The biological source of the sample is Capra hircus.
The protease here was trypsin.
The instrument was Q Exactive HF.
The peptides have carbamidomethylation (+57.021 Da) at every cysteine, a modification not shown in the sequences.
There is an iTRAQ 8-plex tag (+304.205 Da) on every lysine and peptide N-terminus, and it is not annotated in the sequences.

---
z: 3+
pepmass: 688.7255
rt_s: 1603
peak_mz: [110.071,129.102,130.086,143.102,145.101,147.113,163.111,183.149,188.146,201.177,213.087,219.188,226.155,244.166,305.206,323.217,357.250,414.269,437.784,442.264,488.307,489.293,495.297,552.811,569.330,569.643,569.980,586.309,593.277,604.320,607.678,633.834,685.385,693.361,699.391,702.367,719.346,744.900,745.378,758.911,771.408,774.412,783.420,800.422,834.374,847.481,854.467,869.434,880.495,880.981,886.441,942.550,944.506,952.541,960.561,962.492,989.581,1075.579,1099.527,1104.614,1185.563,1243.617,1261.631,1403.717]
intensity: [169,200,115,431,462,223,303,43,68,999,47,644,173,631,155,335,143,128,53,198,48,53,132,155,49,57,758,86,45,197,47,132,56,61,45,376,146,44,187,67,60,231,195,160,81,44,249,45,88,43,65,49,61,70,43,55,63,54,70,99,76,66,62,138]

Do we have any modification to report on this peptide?
No modification to report.

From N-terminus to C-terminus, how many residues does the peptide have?
Peptide length = 10 residues.

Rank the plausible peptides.
HKDDSPDLPK - 90%

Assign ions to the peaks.
110.071 imm H; 414.269 a1; 437.784 b2++; 442.264 b1; 495.297 b3++; 552.811 b4++; 693.361 b7-H2O++; 702.367 b7++; 758.911 b8++; 942.550 y6-H2O; 960.561 y6; 989.581 b3; 1075.579 y7; 1104.614 b4; 1403.717 b7

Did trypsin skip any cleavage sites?
The enzyme failed to cut after K2, giving a count of 1.